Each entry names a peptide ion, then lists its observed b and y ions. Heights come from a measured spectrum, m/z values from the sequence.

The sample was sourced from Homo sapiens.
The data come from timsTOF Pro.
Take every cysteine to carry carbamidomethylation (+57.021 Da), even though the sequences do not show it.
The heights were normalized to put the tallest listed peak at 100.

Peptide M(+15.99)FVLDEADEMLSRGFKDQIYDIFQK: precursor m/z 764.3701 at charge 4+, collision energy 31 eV
295.111	62	b2
394.180	64	b3
507.264	44	b4
535.324	100	y4
622.291	83	b5
813.414	69	y6
1117.052	50	y18^2
1197.480	41	b10

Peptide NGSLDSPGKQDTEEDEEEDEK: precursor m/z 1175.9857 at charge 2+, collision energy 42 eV
276.155	100	y2
649.268	29	y5
856.416	62	b9
984.474	99	b10
1329.592	82	b13

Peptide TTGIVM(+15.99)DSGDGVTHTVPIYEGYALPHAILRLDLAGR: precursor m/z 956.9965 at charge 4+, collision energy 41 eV
260.124	79	b3
373.208	48	b4
472.277	27	b5
666.399	100	y12^2
734.339	34	b7
794.370	60	b16^2
839.991	60	y15^2
899.438	61	b18^2
933.023	57	y17^2
1014.555	66	y18^2
1119.623	50	y20^2
1250.557	31	b13
1387.616	13	b14